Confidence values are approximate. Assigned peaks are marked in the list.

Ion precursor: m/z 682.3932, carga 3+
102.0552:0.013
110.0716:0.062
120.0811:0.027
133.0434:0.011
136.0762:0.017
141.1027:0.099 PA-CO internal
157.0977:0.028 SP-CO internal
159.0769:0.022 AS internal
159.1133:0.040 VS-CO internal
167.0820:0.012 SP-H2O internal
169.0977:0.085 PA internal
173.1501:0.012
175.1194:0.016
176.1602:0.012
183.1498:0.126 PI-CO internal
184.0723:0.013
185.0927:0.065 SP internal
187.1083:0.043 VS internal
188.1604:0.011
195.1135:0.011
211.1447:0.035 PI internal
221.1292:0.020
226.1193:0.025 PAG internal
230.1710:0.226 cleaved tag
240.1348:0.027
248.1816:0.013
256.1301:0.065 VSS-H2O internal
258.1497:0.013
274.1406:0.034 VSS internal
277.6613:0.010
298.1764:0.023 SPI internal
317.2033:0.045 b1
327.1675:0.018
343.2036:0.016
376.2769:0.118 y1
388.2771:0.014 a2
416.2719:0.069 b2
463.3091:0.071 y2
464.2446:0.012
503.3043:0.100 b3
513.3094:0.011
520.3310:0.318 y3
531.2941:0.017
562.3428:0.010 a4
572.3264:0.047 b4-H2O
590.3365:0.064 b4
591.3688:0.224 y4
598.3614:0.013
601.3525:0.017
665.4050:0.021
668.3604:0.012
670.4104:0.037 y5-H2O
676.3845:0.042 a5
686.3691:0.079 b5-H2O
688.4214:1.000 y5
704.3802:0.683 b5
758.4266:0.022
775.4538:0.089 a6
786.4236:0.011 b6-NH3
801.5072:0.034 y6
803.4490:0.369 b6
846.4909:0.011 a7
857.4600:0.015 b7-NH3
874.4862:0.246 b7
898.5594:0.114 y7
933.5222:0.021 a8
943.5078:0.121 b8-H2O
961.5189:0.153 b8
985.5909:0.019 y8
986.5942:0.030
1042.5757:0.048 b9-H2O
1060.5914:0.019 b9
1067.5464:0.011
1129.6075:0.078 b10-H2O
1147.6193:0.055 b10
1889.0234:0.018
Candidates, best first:
  [+229.1629]-SVSSNVASVSPIPAGSK[+229.1629] | confident, 99%
Molecular formula: C83[13C]8H155N21[15N]2O29 | Explained intensity: 91% | Backbone bonds with an ion: 16 of 16 | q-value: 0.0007 | Protein match: Cytoplasmic dynein 1 light intermediate chain 1 (DYNC1LI1, Q9Y6G9) | Protein positions: 412-428 | Measured neutral mass: 2044.158 Da | Order not fixed by the main ion series: none

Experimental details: The sample under study is from Homo sapiens. Sample conditions: strain: iPSC line with NKX2-1 GFP and SFTPC tdTomato reporters; material: iPSC-derived alveolar epithelial type 2 cells; genotype: doxycycline-inducible KRAS G12D in AAVS1; extract: whole proteome; tmt mix: doxycycline vs vehicle. The proteins were cleaved with trypsin. Run on Q Exactive HF-X. Charge deconvolution was applied to those fragments whose charge was readable.